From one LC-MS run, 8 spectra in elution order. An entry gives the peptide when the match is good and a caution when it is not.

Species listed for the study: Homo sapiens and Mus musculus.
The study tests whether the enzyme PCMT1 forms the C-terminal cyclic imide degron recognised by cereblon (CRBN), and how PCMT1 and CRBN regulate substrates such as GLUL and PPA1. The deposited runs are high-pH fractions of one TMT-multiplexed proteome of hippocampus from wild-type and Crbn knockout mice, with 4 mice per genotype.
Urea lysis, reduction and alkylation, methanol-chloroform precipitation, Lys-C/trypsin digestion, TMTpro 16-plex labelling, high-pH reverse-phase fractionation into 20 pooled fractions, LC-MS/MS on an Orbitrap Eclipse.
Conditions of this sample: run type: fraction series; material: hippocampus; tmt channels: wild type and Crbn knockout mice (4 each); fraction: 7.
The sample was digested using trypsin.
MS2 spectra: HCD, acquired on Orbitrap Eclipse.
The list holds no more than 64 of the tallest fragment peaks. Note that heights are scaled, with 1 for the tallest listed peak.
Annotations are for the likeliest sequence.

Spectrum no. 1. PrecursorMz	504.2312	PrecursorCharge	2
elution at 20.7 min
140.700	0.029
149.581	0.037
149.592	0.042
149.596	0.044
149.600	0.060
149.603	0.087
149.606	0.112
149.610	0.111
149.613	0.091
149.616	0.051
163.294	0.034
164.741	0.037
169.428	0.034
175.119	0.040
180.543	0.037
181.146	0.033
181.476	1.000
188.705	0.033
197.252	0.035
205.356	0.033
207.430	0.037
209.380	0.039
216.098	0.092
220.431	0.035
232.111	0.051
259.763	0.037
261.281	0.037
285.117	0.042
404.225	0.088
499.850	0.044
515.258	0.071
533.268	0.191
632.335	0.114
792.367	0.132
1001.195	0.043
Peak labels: none
Peptide: none found

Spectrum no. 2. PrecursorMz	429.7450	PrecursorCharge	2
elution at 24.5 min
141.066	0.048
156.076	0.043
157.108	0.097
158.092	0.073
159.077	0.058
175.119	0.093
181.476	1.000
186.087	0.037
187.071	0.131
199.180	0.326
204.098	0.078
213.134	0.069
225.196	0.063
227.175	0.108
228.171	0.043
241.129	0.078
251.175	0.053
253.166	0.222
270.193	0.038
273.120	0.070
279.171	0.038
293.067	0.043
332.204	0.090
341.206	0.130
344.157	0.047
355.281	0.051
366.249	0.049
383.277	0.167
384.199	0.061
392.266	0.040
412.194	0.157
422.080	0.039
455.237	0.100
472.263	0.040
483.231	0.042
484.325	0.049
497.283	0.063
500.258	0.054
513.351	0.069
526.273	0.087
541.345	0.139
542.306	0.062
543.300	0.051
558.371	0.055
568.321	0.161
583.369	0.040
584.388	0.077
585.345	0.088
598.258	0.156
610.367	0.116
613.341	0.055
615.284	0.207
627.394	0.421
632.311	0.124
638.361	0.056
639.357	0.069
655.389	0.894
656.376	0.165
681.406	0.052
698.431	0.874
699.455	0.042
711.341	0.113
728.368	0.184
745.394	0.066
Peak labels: none
Peptide: unassigned

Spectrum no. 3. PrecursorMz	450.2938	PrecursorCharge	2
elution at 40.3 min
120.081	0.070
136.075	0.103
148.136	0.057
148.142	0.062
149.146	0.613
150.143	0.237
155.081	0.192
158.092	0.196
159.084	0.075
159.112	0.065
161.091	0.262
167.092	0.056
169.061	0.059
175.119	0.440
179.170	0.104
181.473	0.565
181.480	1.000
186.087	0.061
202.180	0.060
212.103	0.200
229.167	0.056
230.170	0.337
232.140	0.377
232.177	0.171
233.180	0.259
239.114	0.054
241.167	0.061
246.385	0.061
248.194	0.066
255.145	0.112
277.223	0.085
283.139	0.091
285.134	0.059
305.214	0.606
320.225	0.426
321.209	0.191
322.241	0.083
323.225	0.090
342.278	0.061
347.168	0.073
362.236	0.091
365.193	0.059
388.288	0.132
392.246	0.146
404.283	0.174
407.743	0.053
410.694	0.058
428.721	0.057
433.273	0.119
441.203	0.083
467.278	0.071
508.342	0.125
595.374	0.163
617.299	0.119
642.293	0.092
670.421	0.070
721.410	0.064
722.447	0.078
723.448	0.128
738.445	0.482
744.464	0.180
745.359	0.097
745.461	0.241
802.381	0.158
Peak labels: none
Peptide: no confident match

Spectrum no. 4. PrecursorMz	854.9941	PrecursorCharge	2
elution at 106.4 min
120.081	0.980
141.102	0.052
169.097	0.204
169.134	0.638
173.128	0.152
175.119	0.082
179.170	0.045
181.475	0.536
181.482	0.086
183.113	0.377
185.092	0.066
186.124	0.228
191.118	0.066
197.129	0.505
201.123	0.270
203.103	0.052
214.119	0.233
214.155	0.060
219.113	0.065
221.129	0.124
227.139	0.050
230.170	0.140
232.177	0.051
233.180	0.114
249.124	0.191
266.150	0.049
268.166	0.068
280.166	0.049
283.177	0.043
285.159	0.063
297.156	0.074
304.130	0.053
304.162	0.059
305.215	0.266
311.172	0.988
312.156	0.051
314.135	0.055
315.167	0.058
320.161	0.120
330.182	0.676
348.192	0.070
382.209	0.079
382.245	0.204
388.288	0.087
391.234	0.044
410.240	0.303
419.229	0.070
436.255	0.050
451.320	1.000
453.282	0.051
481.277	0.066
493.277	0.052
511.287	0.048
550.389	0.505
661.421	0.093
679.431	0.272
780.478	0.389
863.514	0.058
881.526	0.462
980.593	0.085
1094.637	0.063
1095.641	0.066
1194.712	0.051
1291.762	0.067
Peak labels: none
Peptide: none found

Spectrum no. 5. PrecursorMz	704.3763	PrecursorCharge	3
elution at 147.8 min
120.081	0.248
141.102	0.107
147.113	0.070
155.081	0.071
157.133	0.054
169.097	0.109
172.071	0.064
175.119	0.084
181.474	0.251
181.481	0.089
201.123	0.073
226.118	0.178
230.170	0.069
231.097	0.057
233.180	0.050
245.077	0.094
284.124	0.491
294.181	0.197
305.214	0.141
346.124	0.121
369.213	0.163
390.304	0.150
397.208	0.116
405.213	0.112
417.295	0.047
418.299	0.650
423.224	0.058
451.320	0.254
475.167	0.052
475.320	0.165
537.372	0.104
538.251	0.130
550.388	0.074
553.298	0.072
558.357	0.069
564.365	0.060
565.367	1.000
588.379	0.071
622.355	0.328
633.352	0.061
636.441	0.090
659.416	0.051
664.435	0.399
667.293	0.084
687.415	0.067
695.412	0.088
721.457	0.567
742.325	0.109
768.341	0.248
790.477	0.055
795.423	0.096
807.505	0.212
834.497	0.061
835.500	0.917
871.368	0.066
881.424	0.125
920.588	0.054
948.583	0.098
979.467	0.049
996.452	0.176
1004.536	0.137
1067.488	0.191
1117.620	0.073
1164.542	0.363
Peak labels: none
Peptide: unidentified

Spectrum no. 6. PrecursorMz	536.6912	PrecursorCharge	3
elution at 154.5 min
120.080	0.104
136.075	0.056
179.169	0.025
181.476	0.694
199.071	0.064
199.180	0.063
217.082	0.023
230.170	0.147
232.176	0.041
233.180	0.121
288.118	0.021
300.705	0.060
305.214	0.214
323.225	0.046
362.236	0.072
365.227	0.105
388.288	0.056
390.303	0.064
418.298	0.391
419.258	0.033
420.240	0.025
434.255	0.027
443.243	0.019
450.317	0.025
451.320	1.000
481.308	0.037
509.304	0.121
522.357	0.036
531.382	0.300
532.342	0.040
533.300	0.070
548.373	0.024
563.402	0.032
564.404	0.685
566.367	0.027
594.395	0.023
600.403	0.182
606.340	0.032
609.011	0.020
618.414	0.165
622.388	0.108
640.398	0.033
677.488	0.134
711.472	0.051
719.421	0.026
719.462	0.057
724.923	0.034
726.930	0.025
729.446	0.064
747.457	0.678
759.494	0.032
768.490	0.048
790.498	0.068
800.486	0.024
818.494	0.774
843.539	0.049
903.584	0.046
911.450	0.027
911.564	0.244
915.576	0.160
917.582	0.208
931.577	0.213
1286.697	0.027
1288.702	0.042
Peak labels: 451.320 -> y1; 564.404 -> y2; 677.488 -> y3; 418.298 -> b1; 531.382 -> b2; 618.414 -> b3; 747.457 -> b4; 818.494 -> b5; 931.577 -> b6; 600.403 -> b3-H2O; 729.446 -> b4-H2O; 800.486 -> b5-H2O; 390.303 -> a1; 719.462 -> a4; 790.498 -> a5; 903.584 -> a6; 199.071 -> SE-H2O internal; 217.082 -> SE internal; 288.118 -> SEA internal; 305.214 -> intact tag
Peptide: (tmtpro)-LLSEALILK(tmtpro) (near certain)
Mods: a TMTpro tag on the N-terminus and a TMTpro tag on K9
Matched intensity: 61%

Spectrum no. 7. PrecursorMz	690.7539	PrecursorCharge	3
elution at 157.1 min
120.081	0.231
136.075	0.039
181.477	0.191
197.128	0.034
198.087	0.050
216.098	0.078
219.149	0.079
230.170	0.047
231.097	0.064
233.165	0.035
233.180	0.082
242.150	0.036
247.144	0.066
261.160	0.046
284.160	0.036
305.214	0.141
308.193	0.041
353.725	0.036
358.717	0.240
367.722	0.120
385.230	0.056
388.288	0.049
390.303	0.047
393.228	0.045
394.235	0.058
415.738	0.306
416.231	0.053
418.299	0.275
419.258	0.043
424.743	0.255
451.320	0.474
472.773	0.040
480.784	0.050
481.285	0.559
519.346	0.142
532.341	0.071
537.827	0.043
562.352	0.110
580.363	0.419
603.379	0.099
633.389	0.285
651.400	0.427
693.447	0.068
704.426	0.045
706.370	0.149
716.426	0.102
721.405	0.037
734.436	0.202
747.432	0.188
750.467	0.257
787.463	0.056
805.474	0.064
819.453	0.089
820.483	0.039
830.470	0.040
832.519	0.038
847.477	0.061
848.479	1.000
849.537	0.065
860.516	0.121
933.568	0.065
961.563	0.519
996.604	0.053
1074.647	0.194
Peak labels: none
Peptide: unassigned

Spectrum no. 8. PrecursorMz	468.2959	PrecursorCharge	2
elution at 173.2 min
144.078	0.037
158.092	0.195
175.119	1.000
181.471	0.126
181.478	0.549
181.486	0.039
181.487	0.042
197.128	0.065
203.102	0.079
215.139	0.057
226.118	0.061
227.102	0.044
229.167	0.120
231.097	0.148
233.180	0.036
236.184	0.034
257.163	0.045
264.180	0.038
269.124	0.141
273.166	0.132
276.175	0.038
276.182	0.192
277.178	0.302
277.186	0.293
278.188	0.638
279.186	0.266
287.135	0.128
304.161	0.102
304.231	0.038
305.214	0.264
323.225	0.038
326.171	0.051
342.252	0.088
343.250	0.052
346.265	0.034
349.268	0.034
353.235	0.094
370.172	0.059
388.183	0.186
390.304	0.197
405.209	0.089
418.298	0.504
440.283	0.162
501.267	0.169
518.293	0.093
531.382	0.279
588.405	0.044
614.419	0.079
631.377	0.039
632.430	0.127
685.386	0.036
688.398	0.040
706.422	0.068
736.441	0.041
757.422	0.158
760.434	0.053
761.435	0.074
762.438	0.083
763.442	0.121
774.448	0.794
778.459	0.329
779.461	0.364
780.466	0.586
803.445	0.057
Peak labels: none
Peptide: no confident match